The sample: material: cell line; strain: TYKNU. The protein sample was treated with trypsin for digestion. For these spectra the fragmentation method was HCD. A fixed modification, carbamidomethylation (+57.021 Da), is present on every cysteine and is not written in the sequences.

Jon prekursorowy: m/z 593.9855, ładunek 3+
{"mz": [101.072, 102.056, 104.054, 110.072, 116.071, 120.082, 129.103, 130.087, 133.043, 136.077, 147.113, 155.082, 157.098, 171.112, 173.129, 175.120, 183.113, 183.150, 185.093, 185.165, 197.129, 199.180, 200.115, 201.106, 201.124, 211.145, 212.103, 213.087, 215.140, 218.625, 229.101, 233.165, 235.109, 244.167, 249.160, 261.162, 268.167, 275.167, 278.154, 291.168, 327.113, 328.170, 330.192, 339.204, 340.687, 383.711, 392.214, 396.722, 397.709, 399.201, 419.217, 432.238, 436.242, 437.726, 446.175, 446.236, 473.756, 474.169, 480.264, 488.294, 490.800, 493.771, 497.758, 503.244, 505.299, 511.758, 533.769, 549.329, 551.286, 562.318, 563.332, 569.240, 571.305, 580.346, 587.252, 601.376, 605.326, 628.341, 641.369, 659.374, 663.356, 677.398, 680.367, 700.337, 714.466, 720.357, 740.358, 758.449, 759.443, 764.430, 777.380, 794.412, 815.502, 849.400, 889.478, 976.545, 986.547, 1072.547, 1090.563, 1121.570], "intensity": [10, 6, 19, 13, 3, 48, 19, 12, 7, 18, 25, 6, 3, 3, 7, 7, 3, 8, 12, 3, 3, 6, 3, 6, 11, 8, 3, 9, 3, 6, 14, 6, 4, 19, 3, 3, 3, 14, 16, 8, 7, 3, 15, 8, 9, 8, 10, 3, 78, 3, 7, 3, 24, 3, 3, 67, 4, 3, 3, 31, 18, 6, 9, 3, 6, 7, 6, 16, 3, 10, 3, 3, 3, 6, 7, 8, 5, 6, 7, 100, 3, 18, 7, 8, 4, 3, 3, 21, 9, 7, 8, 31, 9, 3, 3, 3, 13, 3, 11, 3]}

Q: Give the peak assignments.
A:
y1 +K: 147.113
y3 +GS: 291.168
y4 +T: 392.214
y5 +L: 505.299
y6 +G: 562.318
y7 +P: 659.374
y7^2: 330.192
y8 +V: 758.449
y9 +M: 889.478
y10 +P: 986.547
y10^2: 493.771
b1 +[Carbamyl]-R: 200.115
b3 +VH: 436.242
b3^2: 218.625
b4 +L: 549.329
b4^2: 275.167
b5 +M: 680.367
b5^2: 340.687
b6 +N: 794.412
b6^2: 397.709
b7^2 +P: 446.236
b8^2 +M: 511.758
b9 +V: 1121.570
y1-H2O: 129.103
y1-NH3: 130.087
y7-H2O: 641.369
b3-NH3: 419.217
b6-NH3: 777.380
b7-NH3^2: 437.726
b8-NH3^2: 503.244
internal-PG: 155.082
internal-GL: 171.112
internal-VP: 197.129
internal-PM-CO: 201.106
internal-NP: 212.103
internal-LT: 215.140
internal-PM: 229.101
internal-PGL: 268.167
internal-PMV: 328.170
imm(M): 104.054
imm(H): 110.072

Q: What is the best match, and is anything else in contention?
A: [Carbamyl]-RVHLMNPMVPGLTGSK
P(correct): 0.99

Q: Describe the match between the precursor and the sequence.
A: Computed m/z 593.9834, giving +3.5 ppm error.

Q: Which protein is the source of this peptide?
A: Tyrosine--tRNA ligase, cytoplasmic (YARS1, P54577), residues 207 to 222.

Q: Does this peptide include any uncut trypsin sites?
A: missed=1; after R1.

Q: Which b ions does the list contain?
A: b1, b3, b4, b5, b6, b7, b8 and b9.